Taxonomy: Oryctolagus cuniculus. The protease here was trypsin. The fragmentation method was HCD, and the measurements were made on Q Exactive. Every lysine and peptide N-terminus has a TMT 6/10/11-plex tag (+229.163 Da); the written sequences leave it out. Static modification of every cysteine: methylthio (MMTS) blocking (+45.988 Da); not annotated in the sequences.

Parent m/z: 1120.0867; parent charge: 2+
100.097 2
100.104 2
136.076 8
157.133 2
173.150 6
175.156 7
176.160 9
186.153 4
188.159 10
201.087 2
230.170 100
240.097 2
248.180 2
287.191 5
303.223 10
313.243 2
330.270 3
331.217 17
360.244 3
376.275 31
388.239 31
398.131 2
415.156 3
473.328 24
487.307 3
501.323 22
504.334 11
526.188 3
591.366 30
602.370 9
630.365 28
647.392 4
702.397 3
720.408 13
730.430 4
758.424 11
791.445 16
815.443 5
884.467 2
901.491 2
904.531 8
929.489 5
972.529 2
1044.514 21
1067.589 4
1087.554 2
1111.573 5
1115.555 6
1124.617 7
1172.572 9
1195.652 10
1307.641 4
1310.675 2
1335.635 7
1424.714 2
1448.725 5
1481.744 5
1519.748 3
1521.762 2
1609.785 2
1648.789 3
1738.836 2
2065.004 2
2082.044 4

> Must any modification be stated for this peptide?
No, there is none to report.

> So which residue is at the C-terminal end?
Lysine (K).

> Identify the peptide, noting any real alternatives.
TGIEQGNDAGYLAESQK
Estimated confidence: 99%
Could also be: none found

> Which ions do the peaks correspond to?
y1: 376.275
y2: 504.334
y3: 591.366
y4: 720.408
y5: 791.445
y6: 904.531
y7: 1067.589
y8: 1124.617
y9: 1195.652
y10: 1310.675
y11: 1424.714
y12: 1481.744
y13: 1609.785
y14: 1738.836
b1: 331.217
b2: 388.239
b3: 501.323
b4: 630.365
b5: 758.424
b6: 815.443
b7: 929.489
b8: 1044.514
b9: 1115.555
b10: 1172.572
b11: 1335.635
b12: 1448.725
b13: 1519.748
b14: 1648.789
y2-NH3: 487.307
y4-H2O: 702.397
a1: 303.223
a2: 360.244
a3: 473.328
a4: 602.370
a5: 730.430
a7: 901.491
a9: 1087.554
a11: 1307.641
parent-NH3(2+): 1111.573
internal AE: 201.087
internal QGND: 415.156
Imm-Y: 136.076
intact tag: 230.170

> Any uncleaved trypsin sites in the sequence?
The peptide contains none.

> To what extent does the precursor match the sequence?
The deviation from the calculated m/z of 1120.0840 is +2.4 ppm.

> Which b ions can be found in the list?
b1, b2, b3, b4, b5, b6, b7, b8, b9, b10, b11, b12, b13 and b14.